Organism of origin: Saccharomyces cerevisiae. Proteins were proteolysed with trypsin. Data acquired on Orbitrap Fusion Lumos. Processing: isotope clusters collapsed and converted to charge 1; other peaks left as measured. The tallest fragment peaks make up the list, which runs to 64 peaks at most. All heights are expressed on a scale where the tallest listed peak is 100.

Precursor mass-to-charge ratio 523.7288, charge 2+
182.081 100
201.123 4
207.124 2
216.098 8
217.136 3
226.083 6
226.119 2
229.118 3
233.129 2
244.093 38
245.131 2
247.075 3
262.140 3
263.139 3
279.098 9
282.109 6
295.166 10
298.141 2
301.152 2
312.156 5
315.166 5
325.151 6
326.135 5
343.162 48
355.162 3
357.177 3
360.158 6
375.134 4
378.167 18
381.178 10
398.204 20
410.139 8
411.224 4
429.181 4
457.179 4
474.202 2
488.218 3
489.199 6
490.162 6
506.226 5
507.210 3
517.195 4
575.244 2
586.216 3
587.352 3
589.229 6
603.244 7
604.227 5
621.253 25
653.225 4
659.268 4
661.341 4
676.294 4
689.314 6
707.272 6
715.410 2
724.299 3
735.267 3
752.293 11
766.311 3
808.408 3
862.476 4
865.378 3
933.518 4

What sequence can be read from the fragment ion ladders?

The precursor appears at m/z 523.7288 with charge 2+; its neutral mass is 1045.443 Da.

b ladder as read from the N-terminus, with a proton (1.007) as the base:
b2 244.093: +243.086 = a gap consistent with D + Q, or E + N, or G + W
b3 343.162: +99.069 = V
b4 506.226: +163.064 = Y
b5 621.253: +115.027 = D
b6 752.293: +131.040 = M
b7 865.378: +113.085 = L/I
Final b -> MH+ less water: 163.06 = Y

These singly charged ions give only part of the sequence: <243.086>VYDMLY. Read L as L or I.

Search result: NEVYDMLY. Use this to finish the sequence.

The gap of 243.086 is NE, calculated 243.086.
Total: 1045.443 Da calculated, 1045.443 Da from the precursor.

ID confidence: high, 99%
Ions assigned: 182.081 -> y(1); 201.123 -> internal-EV-CO; 216.098 -> a(2); 217.136 -> internal-ML-CO; 226.083 -> b(2)-H2O; 229.118 -> internal-EV; 244.093 -> b(2); 245.131 -> internal-ML; 247.075 -> internal-DM; 263.139 -> internal-VY; 279.098 -> internal-YD; 295.166 -> y(2); 315.166 -> a(3); 325.151 -> b(3)-H2O; 326.135 -> b(3)-NH3; 343.162 -> b(3); 360.158 -> internal-DML; 378.167 -> internal-VYD; 410.139 -> internal-YDM; 488.218 -> b(4)-H2O; 489.199 -> b(4)-NH3; 506.226 -> b(4); 507.210 -> internal-EVYD; 603.244 -> b(5)-H2O; 604.227 -> b(5)-NH3; 621.253 -> b(5); 724.299 -> a(6); 735.267 -> b(6)-NH3; 752.293 -> b(6); 865.378 -> b(7)